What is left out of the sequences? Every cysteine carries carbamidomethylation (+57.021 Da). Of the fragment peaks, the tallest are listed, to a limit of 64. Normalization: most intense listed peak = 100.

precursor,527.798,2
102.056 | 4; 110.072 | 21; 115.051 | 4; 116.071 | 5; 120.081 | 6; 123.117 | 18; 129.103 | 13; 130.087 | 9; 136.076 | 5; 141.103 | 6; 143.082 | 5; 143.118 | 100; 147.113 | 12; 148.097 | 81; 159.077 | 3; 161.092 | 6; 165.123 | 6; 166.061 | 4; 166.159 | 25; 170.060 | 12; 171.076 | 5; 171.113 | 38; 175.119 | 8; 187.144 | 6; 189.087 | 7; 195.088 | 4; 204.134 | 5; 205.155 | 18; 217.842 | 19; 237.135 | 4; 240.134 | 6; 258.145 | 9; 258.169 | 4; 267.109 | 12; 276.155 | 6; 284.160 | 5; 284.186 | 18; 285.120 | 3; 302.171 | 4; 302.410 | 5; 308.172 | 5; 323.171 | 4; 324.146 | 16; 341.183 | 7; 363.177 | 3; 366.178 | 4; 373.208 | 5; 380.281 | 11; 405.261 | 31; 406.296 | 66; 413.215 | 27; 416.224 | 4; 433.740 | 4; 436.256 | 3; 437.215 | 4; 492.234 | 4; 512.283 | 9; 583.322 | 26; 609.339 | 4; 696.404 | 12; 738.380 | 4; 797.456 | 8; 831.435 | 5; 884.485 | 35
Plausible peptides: {"AVSTIAVHEK": 0.99}
Cleavages seen: 8 of 9
Protein's organism: Homo sapiens
Stretches of unproven order: A1-V2
Assigned peaks: 143.118 a2 | 171.113 b2 | 884.485 y8 | 413.215 y3 | 583.322 y5 | 110.072 immonium H | 129.103 y1-H2O | 147.113 y1 | 696.404 y6 | 258.145 b3 | 512.283 y4 | 130.087 y1-NH3 | 797.456 y7 | 341.183 b4-H2O | 276.155 y2 | 240.134 b3-H2O | 308.172 internal AVH | 373.208 internal STIA | 284.160 internal STI-H2O | 102.056 immonium E | 302.171 internal STI | 433.740 y8-H2O++ | 437.215 internal AVHE | 366.178 internal VHE

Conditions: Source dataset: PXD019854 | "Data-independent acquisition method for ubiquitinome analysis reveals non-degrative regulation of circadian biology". The origin of the sample is Homo sapiens. Sample conditions: strain: U2OS; material: cells; treatment: MG132 (proteasome inhibitor); dose: 10 µM; time: 4 h; medium: DMEM with 10% fetal bovine serum; extract: diGly (K-ε-GG) antibody enrichment; fraction: pool P2. The enzyme used for digestion was trypsin. Precursors were fragmented using HCD; instrument: Q Exactive.